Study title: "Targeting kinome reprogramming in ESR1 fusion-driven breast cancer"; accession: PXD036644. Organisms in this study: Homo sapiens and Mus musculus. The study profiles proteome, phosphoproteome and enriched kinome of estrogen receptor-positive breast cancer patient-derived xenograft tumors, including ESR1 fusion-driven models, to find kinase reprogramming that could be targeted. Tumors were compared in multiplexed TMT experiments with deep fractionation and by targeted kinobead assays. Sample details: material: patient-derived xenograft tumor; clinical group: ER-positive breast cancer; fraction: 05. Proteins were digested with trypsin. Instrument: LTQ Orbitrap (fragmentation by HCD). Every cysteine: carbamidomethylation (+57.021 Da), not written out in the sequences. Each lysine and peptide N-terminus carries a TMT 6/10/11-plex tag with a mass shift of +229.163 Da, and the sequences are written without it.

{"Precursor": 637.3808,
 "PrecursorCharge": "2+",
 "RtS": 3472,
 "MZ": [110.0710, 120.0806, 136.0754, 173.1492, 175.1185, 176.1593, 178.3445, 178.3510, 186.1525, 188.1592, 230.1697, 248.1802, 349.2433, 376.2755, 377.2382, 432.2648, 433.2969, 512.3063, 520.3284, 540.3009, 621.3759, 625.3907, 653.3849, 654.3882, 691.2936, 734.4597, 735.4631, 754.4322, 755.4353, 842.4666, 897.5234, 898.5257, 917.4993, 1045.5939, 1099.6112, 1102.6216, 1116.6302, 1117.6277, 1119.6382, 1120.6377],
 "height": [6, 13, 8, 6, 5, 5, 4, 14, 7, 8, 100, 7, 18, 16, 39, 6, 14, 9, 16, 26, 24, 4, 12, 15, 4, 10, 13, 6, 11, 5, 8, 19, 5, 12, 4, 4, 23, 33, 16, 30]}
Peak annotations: y1 376.2755, y2 433.2969, y3 520.3284, y5 734.4597, y6 897.5234, b1 377.2382, b2 540.3009, b4 754.4322, a1 349.2433, a2 512.3063, imm(F) 120.0806, imm(Y) 136.0754, whole tag 230.1697
Proposed peptide: FYTISGK 75%; FYITSGK 20%
Two adjacent residues could be the other way round.
Neutral mass: 1272.747 Da